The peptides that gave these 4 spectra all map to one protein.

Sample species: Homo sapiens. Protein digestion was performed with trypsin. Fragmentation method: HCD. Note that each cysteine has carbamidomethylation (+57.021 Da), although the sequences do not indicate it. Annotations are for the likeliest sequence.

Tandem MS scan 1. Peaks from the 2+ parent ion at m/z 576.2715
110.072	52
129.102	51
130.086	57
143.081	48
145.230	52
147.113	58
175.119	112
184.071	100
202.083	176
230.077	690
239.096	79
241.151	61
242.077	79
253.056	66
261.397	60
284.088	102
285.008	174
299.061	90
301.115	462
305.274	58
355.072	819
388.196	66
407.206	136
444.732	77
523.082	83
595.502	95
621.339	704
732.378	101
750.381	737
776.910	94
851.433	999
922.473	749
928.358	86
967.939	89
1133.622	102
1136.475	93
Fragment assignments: 175.12 (y1 +R) | 407.21 (y3 +TM) | 621.34 (y5 +TI) | 750.38 (y6 +E) | 851.43 (y7 +T) | 922.47 (y8 +A) | 230.08 (b2 +ND) | 301.12 (b3 +A) | 732.38 (y6-H2O) | 284.09 (b3-NH3) | 202.08 (a2)
First choice: NDATETITMR
Certainty: 99%

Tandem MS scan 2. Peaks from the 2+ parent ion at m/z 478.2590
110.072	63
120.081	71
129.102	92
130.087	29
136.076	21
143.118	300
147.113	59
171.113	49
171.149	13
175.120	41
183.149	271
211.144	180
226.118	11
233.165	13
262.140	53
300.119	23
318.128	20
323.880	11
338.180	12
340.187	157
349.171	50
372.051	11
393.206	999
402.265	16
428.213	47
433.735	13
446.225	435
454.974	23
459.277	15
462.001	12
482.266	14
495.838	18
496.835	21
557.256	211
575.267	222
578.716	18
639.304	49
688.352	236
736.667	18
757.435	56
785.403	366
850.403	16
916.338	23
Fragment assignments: 147.11 (y1 +K) | 262.14 (y2 +D) | 349.17 (y3 +S) | 446.23 (y4 +P) | 575.27 (y5 +E) | 688.35 (y6 +L) | 785.40 (y7 +P) | 393.21 (y7^2+) | 171.11 (b2 +GI) | 129.10 (y1-H2O) | 130.09 (y1-NH3) | 428.21 (y4-H2O) | 557.26 (y5-H2O) | 143.12 (a2) | 183.15 (internal IP-CO) | 211.14 (internal IP) | 300.12 (internal PSD) | 340.19 (internal PLE)
First choice: GIPLEPSDK
Certainty: 99%

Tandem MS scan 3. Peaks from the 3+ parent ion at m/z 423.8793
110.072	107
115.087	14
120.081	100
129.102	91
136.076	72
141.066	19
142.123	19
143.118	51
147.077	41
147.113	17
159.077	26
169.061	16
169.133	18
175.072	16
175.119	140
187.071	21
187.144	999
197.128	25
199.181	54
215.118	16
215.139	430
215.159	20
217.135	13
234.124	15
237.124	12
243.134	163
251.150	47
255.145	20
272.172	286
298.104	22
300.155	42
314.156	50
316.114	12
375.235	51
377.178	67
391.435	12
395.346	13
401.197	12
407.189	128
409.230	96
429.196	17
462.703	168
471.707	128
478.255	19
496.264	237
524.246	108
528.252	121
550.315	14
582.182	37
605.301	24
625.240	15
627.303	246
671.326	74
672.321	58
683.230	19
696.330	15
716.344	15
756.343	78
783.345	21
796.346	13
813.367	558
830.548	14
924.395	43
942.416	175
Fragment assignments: 175.12 (y1 +R) | 272.17 (y2 +P) | 409.23 (y3 +H) | 496.26 (y4 +S) | 627.30 (y5 +M) | 314.16 (y5^2+) | 756.34 (y6 +E) | 813.37 (y7 +G) | 407.19 (y7^2+) | 942.42 (y8 +E) | 471.71 (y8^2+) | 528.25 (y9^2+ +L) | 215.14 (b2 +TL) | 255.15 (y2-NH3) | 478.26 (y4-H2O) | 796.35 (y7-NH3) | 924.40 (y8-H2O) | 462.70 (y8-H2O^2+) | 197.13 (b2-H2O) | 187.14 (a2) | 159.08 (internal EG-CO) | 169.06 (internal EG-H2O) | 187.07 (internal EG) | 243.13 (internal LE) | 298.10 (internal EGE-H2O) | 300.16 (internal LEG) | 316.11 (internal EGE) | 429.20 (internal LEGE) | 110.07 (imm(H))
First choice: TLLEGEMSHPR
Certainty: 99%

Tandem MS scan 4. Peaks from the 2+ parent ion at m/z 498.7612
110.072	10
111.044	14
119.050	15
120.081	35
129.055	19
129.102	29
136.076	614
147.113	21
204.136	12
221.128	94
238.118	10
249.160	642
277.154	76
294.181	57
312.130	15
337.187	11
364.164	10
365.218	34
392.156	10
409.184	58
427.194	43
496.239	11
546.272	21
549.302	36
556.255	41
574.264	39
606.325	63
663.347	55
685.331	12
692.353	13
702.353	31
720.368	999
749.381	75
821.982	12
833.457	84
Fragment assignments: 147.11 (y1 +K) | 294.18 (y2 +F) | 365.22 (y3 +A) | 549.30 (y5 +PS) | 606.33 (y6 +G) | 663.35 (y7 +G) | 720.37 (y8 +G) | 833.46 (y9 +I) | 277.15 (b2 +YI) | 129.10 (y1-H2O) | 702.35 (y8-H2O) | 685.33 (b8-H2O) | 249.16 (a2) | 120.08 (imm(F)) | 136.08 (imm(Y))
First choice: YIGGGPSAFK
Certainty: 99%

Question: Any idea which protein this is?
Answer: Low-density lipoprotein receptor-related protein 1B (LRP1B, Q9NZR2).